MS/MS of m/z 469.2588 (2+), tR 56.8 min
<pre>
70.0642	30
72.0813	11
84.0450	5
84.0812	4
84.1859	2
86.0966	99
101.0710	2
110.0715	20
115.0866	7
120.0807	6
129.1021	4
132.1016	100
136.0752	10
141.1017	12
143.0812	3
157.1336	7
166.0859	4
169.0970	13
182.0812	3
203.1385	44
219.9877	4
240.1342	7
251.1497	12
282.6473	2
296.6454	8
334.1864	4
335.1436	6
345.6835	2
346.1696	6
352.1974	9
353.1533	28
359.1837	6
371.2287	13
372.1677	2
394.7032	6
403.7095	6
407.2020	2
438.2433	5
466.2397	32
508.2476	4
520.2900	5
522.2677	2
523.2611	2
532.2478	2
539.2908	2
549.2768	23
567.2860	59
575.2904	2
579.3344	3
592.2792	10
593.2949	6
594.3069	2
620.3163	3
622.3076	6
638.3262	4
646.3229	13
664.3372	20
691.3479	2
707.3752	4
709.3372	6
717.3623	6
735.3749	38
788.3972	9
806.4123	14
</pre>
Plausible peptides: {"SQHLTPAAL": "99%"}
PTMs: none
Chemical formula: C41H68N12O13
Mass error: +0.2 ppm
Bonds covered: 6 of 8
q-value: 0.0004
Source protein: Mitogen-activated protein kinase kinase kinase 12 (MAP3K12, Q12852)
Location: 695-703
Order not shown by the fragments: S1-H3
Peak annotations: y1 = 132.10, y2 = 203.14, y4 = 371.23, b3 = 353.15, b4 = 466.24, b5 = 567.29, b6 = 664.34, b7 = 735.37, b8 = 806.41, b8^2+ = 403.71, b3-H2O = 335.14, b5-H2O = 549.28, b6-H2O = 646.32, b7-H2O = 717.36, b7-H2O^2+ = 359.18, b8-H2O = 788.40, b8-H2O^2+ = 394.70, a4 = 438.24, a5 = 539.29, internal-AA-CO = 115.09, internal-PA-CO = 141.10, internal-AA = 143.08, internal-PA = 169.10, internal-PAA = 240.13, internal-HL = 251.15, internal-HLT-H2O = 334.19, internal-HLT = 352.20, immonium P = 70.06, immonium Q-NH3 = 84.05, immonium L/I = 86.10, immonium Q = 101.07, immonium H = 110.07

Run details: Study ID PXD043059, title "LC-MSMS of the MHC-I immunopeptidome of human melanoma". The sample comes from Homo sapiens. Recorded for this sample: extract: MHC class I immunoprecipitated peptides. A protease was not used on the sample before the peptides were measured. Data acquired on orbitrap.